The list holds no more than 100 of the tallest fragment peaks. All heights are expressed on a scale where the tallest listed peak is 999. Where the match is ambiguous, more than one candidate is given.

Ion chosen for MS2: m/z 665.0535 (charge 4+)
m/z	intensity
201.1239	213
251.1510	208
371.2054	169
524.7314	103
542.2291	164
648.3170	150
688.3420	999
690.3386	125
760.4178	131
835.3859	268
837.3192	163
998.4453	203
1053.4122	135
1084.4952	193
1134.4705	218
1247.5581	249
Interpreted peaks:
| m/z | ion |
|---|---|
| 371.2054 | y3 |
| 688.3420 | y6 |
| 835.3859 | y7 |
| 998.4453 | y8 |
| 201.1239 | b2 |
| 1084.4952 | b10 |
| 1247.5581 | b11 |
Suggested sequence: LSVQTHSTDDYINANYM[Oxidation]PGYHSK (strong)
Chemical formula: C115H169N31O40S
Monoisotopic mass: 2656.1864 Da
Intensity explained: 62%
Cleavages seen: 7 of 22
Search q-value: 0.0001
Protein match: Receptor-type tyrosine-protein phosphatase eta (Ptprj, Q64455)
Order not fixed by the main ion series: L1-S2, V3-D10, I12-N15, P18-Y20, H21-K23

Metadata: Sampled organism(s): Mus musculus. Digestion protease: trypsin. Which instrument and fragmentation? Orbitrap Exploris 480 and HCD.